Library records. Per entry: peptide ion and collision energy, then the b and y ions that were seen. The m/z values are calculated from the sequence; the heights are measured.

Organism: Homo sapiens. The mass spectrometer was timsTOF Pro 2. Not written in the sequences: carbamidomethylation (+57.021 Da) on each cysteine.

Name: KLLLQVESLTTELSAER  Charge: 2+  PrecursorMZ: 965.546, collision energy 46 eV
- 242.186	771 [b2]
- 355.270	554 [b3]
- 375.199	1000 [y3]
- 462.231	622 [y4]
- 468.354	696 [b4]
- 575.315	263 [y5]
- 596.413	534 [b5]
- 695.481	777 [b6]
- 704.357	324 [y6]
- 805.405	257 [y7]
- 824.524	291 [b7]
- 906.453	554 [y8]
- 911.556	595 [b8]
- 1019.537	534 [y9]
- 1024.640	602 [b9]
- 1106.569	385 [y10]
- 1235.611	622 [y11]
- 1334.680	230 [y12]
- 1462.738	406 [y13]
- 1468.862	270 [b13]

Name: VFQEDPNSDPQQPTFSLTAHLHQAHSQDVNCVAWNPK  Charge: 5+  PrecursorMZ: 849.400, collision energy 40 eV
- 244.166	734 [y2]
- 358.208	431 [y3]
- 375.203	388 [b3]
- 494.737	521 [y8(2+)]
- 504.245	319 [b4]
- 544.288	436 [y4]
- 615.325	144 [y5]
- 619.272	739 [b5]
- 714.393	431 [y6]
- 716.325	500 [b6]
- 777.860	484 [y13(2+)]
- 830.368	724 [b7]
- 874.424	415 [y7]
- 877.407	665 [y15(2+)]
- 917.400	245 [b8]
- 945.937	516 [y16(2+)]
- 988.467	410 [y8]
- 1002.479	218 [y17(2+)]
- 1032.427	1000 [b9]
- 1071.008	426 [y18(2+)]
- 1087.535	250 [y9]
- 1106.527	420 [y19(2+)]
- 1157.051	388 [y20(2+)]
- 1202.562	330 [y10]
- 1213.593	367 [y21(2+)]
- 1257.109	367 [y22(2+)]
- 1257.538	197 [b11]
- 1330.643	319 [y23(2+)]
- 1385.597	261 [b12]
- 1429.693	378 [y25(2+)]
- 1493.723	255 [y26(2+)]

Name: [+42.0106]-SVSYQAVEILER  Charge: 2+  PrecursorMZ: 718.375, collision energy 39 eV
- 229.118	408 [b2]
- 417.246	707 [y3]
- 479.214	463 [b4]
- 530.330	159 [y4]
- 607.272	448 [b5]
- 678.309	249 [b6]
- 758.441	1000 [y6]
- 906.420	159 [b8]
- 1120.600	308 [y9]

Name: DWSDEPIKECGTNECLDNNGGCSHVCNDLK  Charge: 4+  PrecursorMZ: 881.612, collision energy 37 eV
- 302.114	926 [b2]
- 389.146	790 [b3]
- 504.173	821 [b4]
- 633.215	516 [b5]
- 659.274	1000 [b11(2+)]
- 795.325	853 [y14(2+)]
- 931.883	726 [y16(2+)]

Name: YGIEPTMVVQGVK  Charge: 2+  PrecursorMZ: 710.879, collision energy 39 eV
- 221.092	158 [b2]
- 303.203	92 [y3]
- 334.176	156 [b3]
- 431.261	196 [y4]
- 463.219	367 [b4]
- 530.330	181 [y5]
- 629.398	132 [y6]
- 760.439	160 [y7]
- 861.486	255 [y8]
- 891.428	112 [b8]
- 958.539	1000 [y9]
- 990.496	15 [b9]
- 1087.582	240 [y10]
- 1200.666	102 [y11]
- 1257.687	115 [y12]
- 1274.645	31 [b12]

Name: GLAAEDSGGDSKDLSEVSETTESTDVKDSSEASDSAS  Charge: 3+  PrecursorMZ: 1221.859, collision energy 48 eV
- 264.119	705 [y3]
- 466.178	758 [y5]
- 537.215	895 [y6]
- 644.289	537 [b7]
- 666.258	695 [y7]
- 816.373	989 [b17(2+)]
- 859.889	1000 [b18(2+)]
- 955.349	568 [y10]
- 1025.458	832 [b21(2+)]
- 1066.453	610 [y21(2+)]
- 1083.444	884 [y11]
- 1088.485	484 [b12]
- 1089.980	989 [b22(2+)]
- 1182.512	958 [y12]
- 1184.020	674 [b24(2+)]
- 1241.533	979 [b25(2+)]
- 1291.067	716 [b26(2+)]
- 1316.596	105 [b14]
- 1355.115	463 [b27(2+)]
- 1456.144	958 [b29(2+)]
- 1564.182	863 [b31(2+)]
- 1643.216	600 [b33(2+)]

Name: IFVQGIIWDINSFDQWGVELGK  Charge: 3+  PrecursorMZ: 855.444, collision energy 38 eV
- 317.218	669 [y3]
- 360.228	562 [b3]
- 446.261	516 [y4]
- 488.287	877 [b4]
- 545.329	662 [y5]
- 589.796	769 [y10(2+)]
- 602.351	838 [y6]
- 658.392	715 [b6]
- 690.333	908 [y12(2+)]
- 771.476	1000 [b7]
- 788.430	254 [y7]
- 916.489	423 [y8]
- 957.556	577 [b8]
- 1010.512	677 [y17(2+)]
- 1031.516	584 [y9]
- 1072.583	277 [b9]
- 1178.584	169 [y10]
- 1185.667	454 [b10]
- 1265.616	231 [y11]
- 1379.659	69 [y12]

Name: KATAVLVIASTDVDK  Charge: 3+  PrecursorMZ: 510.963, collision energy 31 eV
- 361.208	777 [y3]
- 471.293	478 [b5]
- 476.235	535 [y4]
- 577.283	471 [y5]
- 584.377	815 [b6]
- 664.315	255 [y6]
- 683.445	1000 [b7]
- 735.352	911 [y7]
- 796.529	535 [b8]
- 848.436	879 [y8]
- 947.504	395 [y9]